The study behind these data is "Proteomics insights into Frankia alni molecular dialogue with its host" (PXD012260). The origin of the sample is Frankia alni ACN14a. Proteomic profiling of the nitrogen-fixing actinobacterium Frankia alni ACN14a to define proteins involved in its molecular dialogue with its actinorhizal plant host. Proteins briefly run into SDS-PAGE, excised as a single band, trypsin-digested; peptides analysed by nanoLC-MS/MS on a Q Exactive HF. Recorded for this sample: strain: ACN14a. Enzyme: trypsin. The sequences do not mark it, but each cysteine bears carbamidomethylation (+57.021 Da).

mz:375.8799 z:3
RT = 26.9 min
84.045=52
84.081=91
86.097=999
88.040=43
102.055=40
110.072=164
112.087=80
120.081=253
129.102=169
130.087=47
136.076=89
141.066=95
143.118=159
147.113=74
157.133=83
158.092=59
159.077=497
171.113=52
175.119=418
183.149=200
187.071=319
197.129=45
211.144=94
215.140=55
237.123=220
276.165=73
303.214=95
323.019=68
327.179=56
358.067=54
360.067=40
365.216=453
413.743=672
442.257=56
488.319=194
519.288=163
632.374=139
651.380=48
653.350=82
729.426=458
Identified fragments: y1+ 175.119; y2+ 303.214; y4+ 519.288; y5+ 632.374; y6+ 729.426; y6++ 365.216; y7++ 413.743; y7+++ 276.165; b2+ 187.071; y1-NH3+ 158.092; a1+ 88.040; a2+ 159.077; LP-CO internal 183.149; LP internal 211.144; E-H2O immonium 84.045; K-NH3 immonium 84.081; L/I immonium 86.097; E immonium 102.055; R-NH3 immonium 112.087
Likeliest peptide: DALPPLSEKR (confidence 99%)
Molecular formula: C49H84N14O16 | Error: -1.0 ppm | Bonds covered: 7 of 9